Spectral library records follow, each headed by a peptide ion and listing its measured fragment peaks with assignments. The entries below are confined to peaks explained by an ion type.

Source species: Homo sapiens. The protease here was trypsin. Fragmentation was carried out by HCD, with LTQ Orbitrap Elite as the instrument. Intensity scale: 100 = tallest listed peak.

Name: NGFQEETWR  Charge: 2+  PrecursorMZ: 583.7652
120.081 84 immonium F
144.077 13 a2
172.072 57 b2
175.119 43 y1
258.108 14 int(QE)
301.130 16 b3-H2O
302.114 15 b3-NH3
319.139 37 b3
361.198 14 y2
415.694 13 y6-H2O 2+
462.248 33 y3
573.287 14 y4-H2O
591.286 36 y4
720.333 84 y5
830.387 19 y6-H2O
831.367 44 y6-NH3
848.389 100 y6
995.460 30 y7
1052.490 18 y8
How sure: very high